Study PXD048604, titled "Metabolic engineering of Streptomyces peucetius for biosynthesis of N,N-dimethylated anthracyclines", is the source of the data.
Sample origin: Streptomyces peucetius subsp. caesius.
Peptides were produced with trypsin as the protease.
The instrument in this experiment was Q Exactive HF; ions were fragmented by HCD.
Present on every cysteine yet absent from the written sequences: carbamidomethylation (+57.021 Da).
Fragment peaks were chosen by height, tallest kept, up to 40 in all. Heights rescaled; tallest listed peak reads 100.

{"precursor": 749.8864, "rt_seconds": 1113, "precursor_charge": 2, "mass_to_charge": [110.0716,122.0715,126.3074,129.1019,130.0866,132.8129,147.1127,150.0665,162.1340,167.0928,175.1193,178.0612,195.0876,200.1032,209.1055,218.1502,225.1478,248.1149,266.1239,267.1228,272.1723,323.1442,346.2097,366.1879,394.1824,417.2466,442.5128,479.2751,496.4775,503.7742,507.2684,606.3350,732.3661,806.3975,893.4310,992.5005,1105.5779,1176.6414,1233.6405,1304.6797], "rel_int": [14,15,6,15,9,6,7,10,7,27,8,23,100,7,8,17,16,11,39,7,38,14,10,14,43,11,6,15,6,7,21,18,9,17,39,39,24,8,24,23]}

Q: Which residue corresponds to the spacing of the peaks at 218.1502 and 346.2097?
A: Gap of 128.0595 observed, consistent with residue mass 128.0586 for glutamine (Q).

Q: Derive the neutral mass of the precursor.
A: 1497.758 Da; that is (m/z − 1.00728) times 2.

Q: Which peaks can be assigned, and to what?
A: 147.11: y1 | 218.15: y2 | 346.21: y3 | 417.25: y4 | 806.40: y9 | 893.43: y10 | 992.50: y11 | 1105.58: y12 | 1233.64: y14 | 1304.68: y15 | 195.09: b2 | 266.12: b3 | 323.14: b4 | 394.18: b5 | 507.27: b6 | 606.34: b7 | 129.10: y1-H2O | 130.09: y1-NH3 | 366.19: y8-H2O++ | 248.11: b3-H2O | 167.09: a2 | 479.28: a6 | 200.10: internal AQ | 110.07: immonium H

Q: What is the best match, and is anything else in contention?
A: GHAGAIVSGSSGTAQAK
ID confidence: 0.99

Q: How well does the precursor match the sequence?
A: By calculation the m/z is 749.8841, which means an error of +3.1 ppm.